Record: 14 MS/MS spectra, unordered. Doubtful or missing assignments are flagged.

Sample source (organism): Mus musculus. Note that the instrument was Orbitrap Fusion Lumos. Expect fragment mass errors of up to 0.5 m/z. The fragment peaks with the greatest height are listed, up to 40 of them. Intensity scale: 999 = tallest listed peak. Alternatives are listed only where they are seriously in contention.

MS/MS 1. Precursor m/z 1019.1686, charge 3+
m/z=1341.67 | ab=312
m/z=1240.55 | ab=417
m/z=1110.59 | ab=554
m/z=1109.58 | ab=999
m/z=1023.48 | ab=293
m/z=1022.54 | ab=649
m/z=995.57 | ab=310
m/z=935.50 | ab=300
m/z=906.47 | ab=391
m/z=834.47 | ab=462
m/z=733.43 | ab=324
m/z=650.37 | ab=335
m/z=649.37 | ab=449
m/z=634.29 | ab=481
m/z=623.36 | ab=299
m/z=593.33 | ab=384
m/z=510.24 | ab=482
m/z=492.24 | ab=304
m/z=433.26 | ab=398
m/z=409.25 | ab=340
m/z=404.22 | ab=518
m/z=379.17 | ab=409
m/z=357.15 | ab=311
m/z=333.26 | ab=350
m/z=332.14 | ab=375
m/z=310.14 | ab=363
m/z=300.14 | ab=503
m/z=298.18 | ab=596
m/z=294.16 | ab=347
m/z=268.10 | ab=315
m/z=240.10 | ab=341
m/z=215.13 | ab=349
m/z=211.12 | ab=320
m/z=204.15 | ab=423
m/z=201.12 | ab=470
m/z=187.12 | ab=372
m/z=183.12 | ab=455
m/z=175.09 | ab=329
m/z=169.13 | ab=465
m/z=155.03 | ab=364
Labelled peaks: none
Suggested sequence: not identified

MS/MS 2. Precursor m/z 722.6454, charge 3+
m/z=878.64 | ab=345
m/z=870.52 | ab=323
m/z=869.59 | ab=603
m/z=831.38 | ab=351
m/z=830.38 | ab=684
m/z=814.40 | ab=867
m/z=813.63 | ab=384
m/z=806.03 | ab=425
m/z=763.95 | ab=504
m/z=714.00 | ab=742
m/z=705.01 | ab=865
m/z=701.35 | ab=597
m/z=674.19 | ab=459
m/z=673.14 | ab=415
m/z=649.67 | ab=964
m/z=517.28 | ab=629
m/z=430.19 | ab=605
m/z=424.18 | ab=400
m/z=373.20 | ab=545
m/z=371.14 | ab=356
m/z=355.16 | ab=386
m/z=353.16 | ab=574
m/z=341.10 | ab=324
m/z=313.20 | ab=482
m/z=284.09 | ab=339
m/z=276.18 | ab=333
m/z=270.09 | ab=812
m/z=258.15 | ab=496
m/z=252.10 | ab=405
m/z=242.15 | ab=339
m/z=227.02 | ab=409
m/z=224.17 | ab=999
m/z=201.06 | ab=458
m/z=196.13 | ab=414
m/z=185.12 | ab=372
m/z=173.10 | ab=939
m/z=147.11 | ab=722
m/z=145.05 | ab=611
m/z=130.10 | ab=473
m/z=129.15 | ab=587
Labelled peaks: 147.11: y1+, 276.18: y2+, 373.20: y3+, 430.19: y4+, 517.28: y5+, 701.35: y7+, 830.38: y8+, 649.67: y12++, 714.00: y13++, 878.64: y16++, 173.10: b2+, 242.15: b3-H3PO4+, 145.05: a2+, 831.38: y8+ iso1
Suggested sequence: ATS(ph)AETVESENHEALSGPEK
Probability: 0.85
Also possible: AT(ph)SAETVESENHEALSGPEK (confidence 0.05)
Positional isomers that this scan does not fully resolve.
Theoretical neutral mass: 2164.9162 Da

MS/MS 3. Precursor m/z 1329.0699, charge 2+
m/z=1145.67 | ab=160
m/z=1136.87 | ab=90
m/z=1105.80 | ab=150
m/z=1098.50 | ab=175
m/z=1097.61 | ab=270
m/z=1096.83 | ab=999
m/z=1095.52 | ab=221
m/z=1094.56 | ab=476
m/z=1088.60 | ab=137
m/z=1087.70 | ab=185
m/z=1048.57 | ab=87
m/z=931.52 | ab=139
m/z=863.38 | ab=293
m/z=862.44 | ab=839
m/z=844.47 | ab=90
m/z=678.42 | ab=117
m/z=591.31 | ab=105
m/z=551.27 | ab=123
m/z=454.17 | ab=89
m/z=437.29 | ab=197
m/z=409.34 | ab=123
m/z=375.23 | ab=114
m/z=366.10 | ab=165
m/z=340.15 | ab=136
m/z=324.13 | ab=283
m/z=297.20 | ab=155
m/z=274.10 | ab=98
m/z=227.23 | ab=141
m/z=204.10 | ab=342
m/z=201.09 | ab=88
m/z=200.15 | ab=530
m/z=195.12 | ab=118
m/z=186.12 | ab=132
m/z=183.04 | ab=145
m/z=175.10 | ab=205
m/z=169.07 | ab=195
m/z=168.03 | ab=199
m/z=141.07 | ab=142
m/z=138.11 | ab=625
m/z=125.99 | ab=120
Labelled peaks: 175.10: y1+, 274.10: y2+, 375.23: y3+, 591.31: y5+, 678.42: y6+, 862.44: y8+, 1048.57: y18++, 1145.67: y20++, 200.15: b2+, 297.20: b3+, 844.47: y8-H2O+, 931.52: y9-H3PO4+, 1094.56: y10-H3PO4+, 183.04: b2-NH3+, 340.15: a4+, 437.29: a5+, 1096.83: y19++ or y20-H3PO4++, 863.38: y8+ iso1, 1095.52: y10-H3PO4+ iso1
Suggested sequence: AQPAPPELNSESEDYS(ph)PSSSETVR
Probability: 0.98
Theoretical neutral mass: 2656.1178 Da

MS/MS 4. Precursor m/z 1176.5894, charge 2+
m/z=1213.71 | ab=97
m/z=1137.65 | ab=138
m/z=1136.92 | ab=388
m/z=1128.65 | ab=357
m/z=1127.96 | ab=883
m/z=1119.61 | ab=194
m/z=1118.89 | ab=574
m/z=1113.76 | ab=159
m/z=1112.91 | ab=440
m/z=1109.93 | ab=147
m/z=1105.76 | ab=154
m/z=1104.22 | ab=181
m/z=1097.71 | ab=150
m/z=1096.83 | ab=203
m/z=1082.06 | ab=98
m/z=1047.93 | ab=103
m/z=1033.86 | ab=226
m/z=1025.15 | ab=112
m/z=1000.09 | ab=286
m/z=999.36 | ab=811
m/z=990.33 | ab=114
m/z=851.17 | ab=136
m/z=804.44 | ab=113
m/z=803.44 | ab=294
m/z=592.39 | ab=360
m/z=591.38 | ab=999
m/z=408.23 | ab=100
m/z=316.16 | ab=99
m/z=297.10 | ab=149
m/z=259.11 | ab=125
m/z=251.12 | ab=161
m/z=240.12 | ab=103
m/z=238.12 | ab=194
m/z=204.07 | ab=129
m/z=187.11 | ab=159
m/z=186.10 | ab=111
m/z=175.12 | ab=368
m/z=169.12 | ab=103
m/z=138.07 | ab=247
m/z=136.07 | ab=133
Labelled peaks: none
Suggested sequence: unassigned

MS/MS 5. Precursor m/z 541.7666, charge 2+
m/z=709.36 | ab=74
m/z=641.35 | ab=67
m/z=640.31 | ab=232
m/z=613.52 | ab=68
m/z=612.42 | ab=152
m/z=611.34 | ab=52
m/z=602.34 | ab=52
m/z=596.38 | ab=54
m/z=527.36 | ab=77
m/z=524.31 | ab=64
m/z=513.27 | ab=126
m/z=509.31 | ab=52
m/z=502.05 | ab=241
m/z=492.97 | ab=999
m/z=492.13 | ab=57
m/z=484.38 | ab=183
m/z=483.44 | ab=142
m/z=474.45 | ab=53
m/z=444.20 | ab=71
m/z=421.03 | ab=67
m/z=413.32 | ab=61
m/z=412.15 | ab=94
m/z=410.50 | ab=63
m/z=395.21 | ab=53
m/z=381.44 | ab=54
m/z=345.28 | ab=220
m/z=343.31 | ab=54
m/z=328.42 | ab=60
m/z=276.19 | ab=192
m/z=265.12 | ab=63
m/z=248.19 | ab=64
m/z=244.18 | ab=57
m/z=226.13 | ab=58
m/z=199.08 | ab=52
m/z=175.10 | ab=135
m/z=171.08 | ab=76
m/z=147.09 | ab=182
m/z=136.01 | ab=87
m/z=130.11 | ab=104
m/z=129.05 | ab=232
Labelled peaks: none
Suggested sequence: no confident match

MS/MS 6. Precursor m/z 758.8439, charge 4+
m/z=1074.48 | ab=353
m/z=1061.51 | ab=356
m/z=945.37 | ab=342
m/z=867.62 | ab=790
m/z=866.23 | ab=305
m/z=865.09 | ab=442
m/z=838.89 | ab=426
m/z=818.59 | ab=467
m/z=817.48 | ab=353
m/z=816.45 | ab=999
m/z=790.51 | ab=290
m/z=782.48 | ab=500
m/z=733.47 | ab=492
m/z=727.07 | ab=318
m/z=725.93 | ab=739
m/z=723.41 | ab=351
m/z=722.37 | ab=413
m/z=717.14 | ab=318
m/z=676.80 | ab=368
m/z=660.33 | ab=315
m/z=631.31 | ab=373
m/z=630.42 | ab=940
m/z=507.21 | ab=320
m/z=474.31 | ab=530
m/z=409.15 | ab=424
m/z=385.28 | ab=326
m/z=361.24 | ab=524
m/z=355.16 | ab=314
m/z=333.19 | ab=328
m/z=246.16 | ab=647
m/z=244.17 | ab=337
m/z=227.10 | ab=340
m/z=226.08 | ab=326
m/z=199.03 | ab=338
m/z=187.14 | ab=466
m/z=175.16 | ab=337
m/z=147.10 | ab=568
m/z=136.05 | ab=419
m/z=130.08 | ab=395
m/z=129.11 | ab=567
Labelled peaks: 147.10: y1+, 246.16: y2+, 361.24: y3+, 474.31: y4+, 630.42: y6+, 816.45: y8+, 945.37: y9+, 1074.48: y10+, 507.21: b4+, 725.93: b13++, 782.48: b14++, 838.89: b15++, 867.62: b16++, 129.11: y1-H2O+, 409.15: b4-H3PO4+, 676.80: b13-H3PO4++, 733.47: b14-H3PO4++, 818.59: b16-H3PO4++, 175.16: a2+, 136.05: imm(Y), 631.31: y6+ iso1, 817.48: y8+ iso1
Suggested sequence: DSHS(ph)PEGSTATYHLLGPQEEGEGVLDVK
Probability: 0.75
Also possible: DS(ph)HSPEGSTATYHLLGPQEEGEGVLDVK (confidence 0.15); DSHSPEGS(ph)TATYHLLGPQEEGEGVLDVK (confidence 0.05)
Positional isomers that this scan does not fully resolve.

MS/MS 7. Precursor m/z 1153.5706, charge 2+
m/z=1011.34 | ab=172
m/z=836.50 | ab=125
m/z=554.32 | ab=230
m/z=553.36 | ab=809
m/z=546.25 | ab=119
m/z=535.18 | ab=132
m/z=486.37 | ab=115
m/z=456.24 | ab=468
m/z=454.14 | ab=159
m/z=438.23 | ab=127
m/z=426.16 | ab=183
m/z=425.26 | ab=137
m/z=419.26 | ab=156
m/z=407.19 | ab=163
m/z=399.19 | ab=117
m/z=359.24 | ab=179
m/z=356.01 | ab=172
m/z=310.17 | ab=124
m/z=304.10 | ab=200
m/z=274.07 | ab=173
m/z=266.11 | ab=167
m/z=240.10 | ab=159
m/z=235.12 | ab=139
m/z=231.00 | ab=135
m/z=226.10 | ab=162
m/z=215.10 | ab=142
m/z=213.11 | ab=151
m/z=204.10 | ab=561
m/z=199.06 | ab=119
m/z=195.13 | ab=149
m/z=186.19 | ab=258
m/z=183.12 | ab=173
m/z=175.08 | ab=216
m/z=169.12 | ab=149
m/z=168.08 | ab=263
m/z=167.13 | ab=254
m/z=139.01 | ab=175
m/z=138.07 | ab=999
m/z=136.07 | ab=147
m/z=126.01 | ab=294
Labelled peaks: none
Suggested sequence: no confident match

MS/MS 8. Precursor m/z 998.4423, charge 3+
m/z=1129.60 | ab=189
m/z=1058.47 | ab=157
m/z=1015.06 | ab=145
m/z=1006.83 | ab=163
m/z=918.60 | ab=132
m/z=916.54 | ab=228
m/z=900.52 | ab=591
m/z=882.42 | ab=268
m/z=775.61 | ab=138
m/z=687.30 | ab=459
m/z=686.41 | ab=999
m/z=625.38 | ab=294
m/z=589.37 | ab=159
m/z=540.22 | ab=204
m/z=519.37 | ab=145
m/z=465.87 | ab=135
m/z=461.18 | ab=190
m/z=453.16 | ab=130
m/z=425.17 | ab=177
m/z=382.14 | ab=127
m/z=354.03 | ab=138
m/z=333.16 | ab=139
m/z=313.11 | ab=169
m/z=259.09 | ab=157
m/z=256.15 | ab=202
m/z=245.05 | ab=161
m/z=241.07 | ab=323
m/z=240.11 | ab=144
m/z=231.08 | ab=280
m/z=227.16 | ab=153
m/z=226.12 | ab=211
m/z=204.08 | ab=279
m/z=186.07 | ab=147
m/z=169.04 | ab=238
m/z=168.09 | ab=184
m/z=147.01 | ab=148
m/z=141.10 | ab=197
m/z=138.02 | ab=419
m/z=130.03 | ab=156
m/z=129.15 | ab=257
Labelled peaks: none
Suggested sequence: no reliable match

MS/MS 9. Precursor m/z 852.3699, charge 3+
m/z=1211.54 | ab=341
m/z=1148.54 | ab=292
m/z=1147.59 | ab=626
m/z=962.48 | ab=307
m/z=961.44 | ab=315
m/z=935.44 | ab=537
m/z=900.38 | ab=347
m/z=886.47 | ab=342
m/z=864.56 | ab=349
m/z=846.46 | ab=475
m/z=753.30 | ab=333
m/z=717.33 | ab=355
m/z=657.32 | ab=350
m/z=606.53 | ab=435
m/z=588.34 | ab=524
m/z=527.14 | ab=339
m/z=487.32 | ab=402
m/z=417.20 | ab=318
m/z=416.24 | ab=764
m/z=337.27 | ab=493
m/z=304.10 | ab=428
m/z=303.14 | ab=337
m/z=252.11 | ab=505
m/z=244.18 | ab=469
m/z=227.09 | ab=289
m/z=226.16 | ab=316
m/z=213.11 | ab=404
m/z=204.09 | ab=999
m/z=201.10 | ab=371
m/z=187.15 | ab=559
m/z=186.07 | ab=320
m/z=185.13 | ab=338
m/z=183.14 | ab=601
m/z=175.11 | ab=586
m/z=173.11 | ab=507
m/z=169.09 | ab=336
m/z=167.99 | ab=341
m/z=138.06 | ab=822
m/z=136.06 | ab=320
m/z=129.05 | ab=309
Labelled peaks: none
Suggested sequence: unknown

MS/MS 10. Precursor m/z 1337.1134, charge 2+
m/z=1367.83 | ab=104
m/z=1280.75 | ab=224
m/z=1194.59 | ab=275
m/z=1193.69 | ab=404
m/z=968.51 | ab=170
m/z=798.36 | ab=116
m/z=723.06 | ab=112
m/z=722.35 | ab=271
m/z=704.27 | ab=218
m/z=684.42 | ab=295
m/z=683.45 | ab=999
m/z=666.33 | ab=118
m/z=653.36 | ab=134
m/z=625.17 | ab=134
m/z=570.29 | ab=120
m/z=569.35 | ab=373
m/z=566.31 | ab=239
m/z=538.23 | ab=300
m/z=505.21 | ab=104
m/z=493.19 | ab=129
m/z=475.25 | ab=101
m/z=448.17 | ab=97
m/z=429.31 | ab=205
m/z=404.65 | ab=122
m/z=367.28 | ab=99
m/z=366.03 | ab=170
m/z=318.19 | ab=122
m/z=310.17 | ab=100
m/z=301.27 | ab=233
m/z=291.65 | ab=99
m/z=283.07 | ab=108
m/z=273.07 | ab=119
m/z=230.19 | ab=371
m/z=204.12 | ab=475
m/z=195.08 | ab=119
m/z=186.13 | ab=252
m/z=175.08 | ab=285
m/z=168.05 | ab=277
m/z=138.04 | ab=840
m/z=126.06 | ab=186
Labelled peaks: none
Suggested sequence: unidentified

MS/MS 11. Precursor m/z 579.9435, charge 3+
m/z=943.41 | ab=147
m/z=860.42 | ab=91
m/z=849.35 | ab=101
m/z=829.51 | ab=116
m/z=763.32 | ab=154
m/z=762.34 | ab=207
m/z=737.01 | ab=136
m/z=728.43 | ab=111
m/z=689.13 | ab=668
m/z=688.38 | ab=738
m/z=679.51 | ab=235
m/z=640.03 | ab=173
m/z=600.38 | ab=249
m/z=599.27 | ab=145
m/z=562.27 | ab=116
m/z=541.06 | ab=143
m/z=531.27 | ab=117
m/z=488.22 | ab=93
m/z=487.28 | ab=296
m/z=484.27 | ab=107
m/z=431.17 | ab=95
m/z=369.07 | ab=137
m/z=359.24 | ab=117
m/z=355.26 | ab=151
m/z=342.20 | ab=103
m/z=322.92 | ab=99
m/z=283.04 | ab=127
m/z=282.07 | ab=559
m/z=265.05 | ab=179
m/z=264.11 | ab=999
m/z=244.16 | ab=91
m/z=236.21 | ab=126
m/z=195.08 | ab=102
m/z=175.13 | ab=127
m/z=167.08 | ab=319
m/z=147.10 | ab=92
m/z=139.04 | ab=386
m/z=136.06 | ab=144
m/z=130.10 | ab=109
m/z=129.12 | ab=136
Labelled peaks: none
Suggested sequence: unidentified

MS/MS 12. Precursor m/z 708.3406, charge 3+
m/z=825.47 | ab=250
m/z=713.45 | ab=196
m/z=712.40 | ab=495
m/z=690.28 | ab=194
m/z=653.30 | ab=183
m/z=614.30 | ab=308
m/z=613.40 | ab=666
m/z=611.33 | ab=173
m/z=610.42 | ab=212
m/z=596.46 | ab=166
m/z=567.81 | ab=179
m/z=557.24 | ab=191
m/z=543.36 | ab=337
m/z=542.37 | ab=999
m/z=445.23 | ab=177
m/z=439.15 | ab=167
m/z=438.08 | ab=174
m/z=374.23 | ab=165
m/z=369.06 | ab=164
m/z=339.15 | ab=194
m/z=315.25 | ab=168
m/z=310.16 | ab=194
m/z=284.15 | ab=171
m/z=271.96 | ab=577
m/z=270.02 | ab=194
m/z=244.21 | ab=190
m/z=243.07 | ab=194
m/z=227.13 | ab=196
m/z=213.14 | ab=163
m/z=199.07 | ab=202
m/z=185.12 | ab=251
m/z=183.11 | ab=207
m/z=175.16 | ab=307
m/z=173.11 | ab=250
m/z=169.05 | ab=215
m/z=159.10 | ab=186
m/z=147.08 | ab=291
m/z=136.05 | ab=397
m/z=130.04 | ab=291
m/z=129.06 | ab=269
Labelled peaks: none
Suggested sequence: unassigned

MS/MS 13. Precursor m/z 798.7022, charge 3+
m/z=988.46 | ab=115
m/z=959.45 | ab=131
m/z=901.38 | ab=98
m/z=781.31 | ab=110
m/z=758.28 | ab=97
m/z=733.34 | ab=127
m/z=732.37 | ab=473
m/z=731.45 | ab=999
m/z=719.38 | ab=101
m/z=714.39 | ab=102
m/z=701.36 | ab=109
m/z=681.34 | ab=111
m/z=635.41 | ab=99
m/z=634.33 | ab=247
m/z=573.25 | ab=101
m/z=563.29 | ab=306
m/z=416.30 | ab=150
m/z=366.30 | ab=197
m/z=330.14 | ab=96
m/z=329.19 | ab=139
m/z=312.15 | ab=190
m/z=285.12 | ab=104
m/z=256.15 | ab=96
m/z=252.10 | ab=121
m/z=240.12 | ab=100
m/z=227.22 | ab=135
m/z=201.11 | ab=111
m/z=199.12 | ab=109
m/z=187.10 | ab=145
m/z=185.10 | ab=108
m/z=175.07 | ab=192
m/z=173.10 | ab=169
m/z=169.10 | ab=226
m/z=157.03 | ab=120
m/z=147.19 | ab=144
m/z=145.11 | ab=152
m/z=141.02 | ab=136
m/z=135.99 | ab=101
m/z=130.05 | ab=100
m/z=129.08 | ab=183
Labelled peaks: none
Suggested sequence: unknown

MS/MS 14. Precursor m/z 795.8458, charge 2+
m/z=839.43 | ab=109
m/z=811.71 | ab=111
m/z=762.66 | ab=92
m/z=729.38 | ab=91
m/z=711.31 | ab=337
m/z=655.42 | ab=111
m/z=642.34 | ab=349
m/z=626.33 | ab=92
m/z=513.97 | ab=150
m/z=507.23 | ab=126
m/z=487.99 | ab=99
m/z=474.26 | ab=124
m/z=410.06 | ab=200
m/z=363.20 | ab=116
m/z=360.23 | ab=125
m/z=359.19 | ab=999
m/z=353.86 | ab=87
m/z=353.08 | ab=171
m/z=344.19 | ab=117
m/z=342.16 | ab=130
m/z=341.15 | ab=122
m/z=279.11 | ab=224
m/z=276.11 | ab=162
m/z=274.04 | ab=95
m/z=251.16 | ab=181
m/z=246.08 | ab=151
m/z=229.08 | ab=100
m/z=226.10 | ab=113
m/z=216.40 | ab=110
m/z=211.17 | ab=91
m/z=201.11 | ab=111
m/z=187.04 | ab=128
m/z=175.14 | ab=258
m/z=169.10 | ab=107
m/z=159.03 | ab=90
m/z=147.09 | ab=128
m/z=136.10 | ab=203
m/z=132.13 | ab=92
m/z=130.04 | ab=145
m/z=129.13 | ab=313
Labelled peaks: 175.14: y1+, 359.19: y3+, 474.26: y4+, 642.34: y6+, 279.11: b2+, 507.23: b4+, 342.16: y3-NH3+, 711.31: y7-H3PO4+, 839.43: y8-H3PO4+, 251.16: a2+, 626.33: a5+, 360.23: y3+ iso1
Suggested sequence: YDLDFKS(ph)PADPSR
Probability: 0.99
Theoretical neutral mass: 1589.6763 Da